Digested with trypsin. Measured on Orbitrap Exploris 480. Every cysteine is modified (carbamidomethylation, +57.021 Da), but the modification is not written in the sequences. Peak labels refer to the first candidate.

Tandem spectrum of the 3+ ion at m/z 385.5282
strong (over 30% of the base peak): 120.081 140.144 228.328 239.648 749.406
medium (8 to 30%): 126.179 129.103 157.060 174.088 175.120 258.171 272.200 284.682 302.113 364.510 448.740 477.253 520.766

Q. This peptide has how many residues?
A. It has 10 residues.

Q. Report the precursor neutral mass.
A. Evaluating 3 × (m/z − 1.00728) gives 1153.563 Da.

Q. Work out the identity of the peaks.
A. y1 +R 175.120, y3^2+ +FR 239.648, y6 +GVD 749.406, y7^2+ +F 448.740, y8^2+ +G 477.253, y9^2+ +S 520.766, a2 174.088, F immonium 120.081

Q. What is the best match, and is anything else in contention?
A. NSGFGVDFRR
Estimated confidence: secure, 99%

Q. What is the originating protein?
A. PilC2 (pilC2, B6SE68), residues 386 to 395 (not unique: other genes encoding it, 1).

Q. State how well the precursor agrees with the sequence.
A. The theoretical m/z is 385.5282, which gives an error of -0.1 ppm.

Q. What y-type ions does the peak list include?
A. y1, y3, y6, y7, y8 and y9.

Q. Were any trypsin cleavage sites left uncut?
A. n = 1; after R9.